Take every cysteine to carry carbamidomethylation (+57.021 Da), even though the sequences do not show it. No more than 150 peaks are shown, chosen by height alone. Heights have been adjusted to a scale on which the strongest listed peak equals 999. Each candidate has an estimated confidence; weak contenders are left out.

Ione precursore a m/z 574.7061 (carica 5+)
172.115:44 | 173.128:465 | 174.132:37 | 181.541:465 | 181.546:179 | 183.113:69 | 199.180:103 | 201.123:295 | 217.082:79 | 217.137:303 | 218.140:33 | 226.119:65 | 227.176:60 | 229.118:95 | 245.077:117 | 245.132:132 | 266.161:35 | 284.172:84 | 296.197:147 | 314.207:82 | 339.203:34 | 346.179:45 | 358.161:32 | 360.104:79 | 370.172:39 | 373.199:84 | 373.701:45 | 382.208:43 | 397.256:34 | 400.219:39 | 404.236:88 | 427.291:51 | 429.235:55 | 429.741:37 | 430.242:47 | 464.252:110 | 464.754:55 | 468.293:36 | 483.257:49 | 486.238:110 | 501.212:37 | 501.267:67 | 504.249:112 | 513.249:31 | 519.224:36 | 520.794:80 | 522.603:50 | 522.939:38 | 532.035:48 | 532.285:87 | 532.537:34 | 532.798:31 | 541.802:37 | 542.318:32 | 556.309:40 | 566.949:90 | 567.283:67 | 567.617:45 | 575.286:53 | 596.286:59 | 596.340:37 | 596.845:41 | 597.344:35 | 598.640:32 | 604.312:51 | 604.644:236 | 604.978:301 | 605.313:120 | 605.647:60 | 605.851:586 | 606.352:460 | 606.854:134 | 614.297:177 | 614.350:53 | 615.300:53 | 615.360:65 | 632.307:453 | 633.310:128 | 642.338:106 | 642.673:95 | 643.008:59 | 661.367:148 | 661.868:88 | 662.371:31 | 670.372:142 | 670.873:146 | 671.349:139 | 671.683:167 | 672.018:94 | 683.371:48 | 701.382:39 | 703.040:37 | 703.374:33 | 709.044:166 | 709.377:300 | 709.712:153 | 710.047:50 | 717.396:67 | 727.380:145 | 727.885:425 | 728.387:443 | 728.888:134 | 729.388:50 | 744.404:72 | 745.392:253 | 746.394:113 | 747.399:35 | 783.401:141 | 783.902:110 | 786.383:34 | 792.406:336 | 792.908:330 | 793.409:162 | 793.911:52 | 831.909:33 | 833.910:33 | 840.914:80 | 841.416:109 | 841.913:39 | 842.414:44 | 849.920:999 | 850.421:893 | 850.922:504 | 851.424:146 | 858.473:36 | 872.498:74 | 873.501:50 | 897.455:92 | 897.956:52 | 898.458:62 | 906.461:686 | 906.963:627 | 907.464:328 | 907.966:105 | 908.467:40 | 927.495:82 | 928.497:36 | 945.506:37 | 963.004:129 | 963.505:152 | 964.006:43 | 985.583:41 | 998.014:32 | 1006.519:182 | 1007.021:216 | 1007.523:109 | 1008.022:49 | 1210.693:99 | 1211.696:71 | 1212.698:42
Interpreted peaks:
mz,ion
284.172,y_2 +HK
397.256,y_3 +L
468.293,y_4 +A
615.360,y_5 +F
744.404,y_6 +E
872.498,y_7 +K
985.583,y_8 +L
1210.693,y_10 +PQ
605.851,y_10++
404.236,y_10+++
670.372,y_11++ +E
727.885,y_12++ +D
792.406,y_13++ +E
849.920,y_14++ +D
566.949,y_14+++
906.461,y_15++ +L
604.644,y_15+++
963.004,y_16++ +L
642.338,y_16+++
1006.519,y_17++ +S
671.349,y_17+++
709.044,y_18+++ +I
245.132,b_2 +MI
346.179,b_3 +T
504.249,b_5 +SA
632.307,b_7 +AG
745.392,b_8 +I
858.473,b_9 +I
945.506,b_10 +S
266.161,y_2-H2O
596.845,y_10-H2O++
661.367,y_11-H2O++
783.401,y_13-H2O++
840.914,y_14-H2O++
897.455,y_15-H2O++
998.014,y_17-NH3++
486.238,b_5-H2O
614.297,b_7-H2O
727.380,b_8-H2O
927.495,b_10-H2O
217.137,a_2
604.312,a_7
717.396,a_8
173.128,IS-CO internal
183.113,IS-H2O internal
199.180,II-CO internal
201.123,IS internal
217.082,DE-CO internal
226.119,PQ internal
227.176,II internal
229.118,LD internal
245.077,DE internal
296.197,IIS-H2O internal
314.207,IIS internal
339.203,PQL internal
358.161,LDE internal
360.104,DED internal
427.291,IISL internal
429.235,SLLD internal
596.340,PQLKE internal
174.132,IS-CO internal M+1
218.140,a_2 M+1
567.283,y_14+++ M+1
567.617,y_14+++ M+2
597.344,y_10-H2O++ M+1
604.978,y_15+++ M+1
605.313,y_15+++ M+2
605.647,y_15+++ M+3
606.352,y_10++ M+1
606.854,y_10++ M+2
615.300,b_7-H2O M+1
633.310,b_7 M+1
642.673,y_16+++ M+1
643.008,y_16+++ M+2
661.868,y_11-H2O++ M+1
662.371,y_11-H2O++ M+2
670.873,y_11++ M+1
671.683,y_17+++ M+1
672.018,y_17+++ M+2
709.377,y_18+++ M+1
709.712,y_18+++ M+2
710.047,y_18+++ M+3
728.387,y_12++ M+1
728.888,y_12++ M+2
729.388,y_12++ M+3
746.394,b_8 M+1
747.399,b_8 M+2
783.902,y_13-H2O++ M+1
792.908,y_13++ M+1
793.409,y_13++ M+2
793.911,y_13++ M+3
841.416,y_14-H2O++ M+1
841.913,y_14-H2O++ M+2
842.414,y_14-H2O++ M+3
850.421,y_14++ M+1
850.922,y_14++ M+2
851.424,y_14++ M+3
873.501,y_7 M+1
897.956,y_15-H2O++ M+1
898.458,y_15-H2O++ M+2
906.963,y_15++ M+1
907.464,y_15++ M+2
907.966,y_15++ M+3
928.497,b_10-H2O M+1
963.505,y_16++ M+1
964.006,y_16++ M+2
1007.021,y_17++ M+1
1007.523,y_17++ M+2
1008.022,y_17++ M+3
1211.696,y_10 M+1
1212.698,y_10 M+2
Peptide: MITSAAGIISLLDEDEPQLKEFALHK (prob. 99%)
Chemical formula: C128H209N31O41S
Explained intensity: 88%
Backbone bonds with an ion: 20 of 25
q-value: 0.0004
Protein: 26S proteasome non-ATPase regulatory subunit 1 (PSMD1, Q99460)
Residues: 1-26

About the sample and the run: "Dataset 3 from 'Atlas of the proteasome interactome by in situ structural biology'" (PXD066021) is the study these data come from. Sample from Homo sapiens. Proteasomes in HCT116 cells with a biotin-tagged RPN11 subunit were crosslinked in situ with SDA and UV light. Crosslinked proteasomes were pulled down and analysed by crosslinking mass spectrometry to map interactions. Crosslinked peptides were enriched by size-exclusion and strong cation exchange fractionation. Sample conditions: strain: HCT116; material: cells; genotype: RPN11 biotin-TEV tagged knock-in; treatment: in situ SDA UV crosslinking. Proteolytic enzyme: trypsin. Which instrument? Orbitrap Eclipse.